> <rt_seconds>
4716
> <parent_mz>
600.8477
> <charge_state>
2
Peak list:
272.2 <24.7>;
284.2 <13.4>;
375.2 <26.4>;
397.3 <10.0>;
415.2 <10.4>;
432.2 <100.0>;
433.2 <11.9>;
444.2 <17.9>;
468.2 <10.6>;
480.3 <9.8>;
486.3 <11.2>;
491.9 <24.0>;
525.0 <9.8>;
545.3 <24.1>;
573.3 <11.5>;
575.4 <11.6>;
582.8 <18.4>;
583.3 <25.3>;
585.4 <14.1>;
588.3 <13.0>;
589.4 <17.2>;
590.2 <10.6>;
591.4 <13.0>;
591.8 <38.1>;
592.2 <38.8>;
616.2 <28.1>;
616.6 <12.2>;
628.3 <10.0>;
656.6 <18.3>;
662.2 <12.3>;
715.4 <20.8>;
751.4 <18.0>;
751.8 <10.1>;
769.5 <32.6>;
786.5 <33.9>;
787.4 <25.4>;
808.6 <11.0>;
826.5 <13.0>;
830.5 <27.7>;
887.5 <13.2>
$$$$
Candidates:
  LSTIAVALGAER, confident
Modified residues: none
Formula: C52H93N15O17
Calculated monoisotopic mass: 1199.6874 Da
Taxon: Prymnesium parvum
Observed mass: 1199.681 Da
Residues whose order the peaks leave open: L1-I4, A10-R12
Marked peaks:
284.2 b3-H2O
375.2 y3
397.3 b4-H2O
415.2 b4 or y4-NH3
432.2 y4
433.2 y4 isotope
468.2 b5-H2O
486.3 b5
545.3 y5
585.4 b6
592.2 p-H2O 2+
616.2 y6
715.4 y7
751.4 b8-H2O
769.5 b8
786.5 y8
808.6 b9-H2O
826.5 b9

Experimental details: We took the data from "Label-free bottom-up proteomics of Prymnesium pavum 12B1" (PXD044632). Sample organism: Prymnesium parvum. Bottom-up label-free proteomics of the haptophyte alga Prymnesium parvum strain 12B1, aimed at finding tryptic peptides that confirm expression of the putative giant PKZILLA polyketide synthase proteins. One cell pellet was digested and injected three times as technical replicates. Sample conditions: strain: 12B1; material: lyophilized cell pellet; extract: tryptic peptides (urea/SDS lysate). Enzymatic digestion was performed using trypsin. Acquisition: CID on Orbitrap Fusion. Fragment m/z values are accurate only to about 0.5.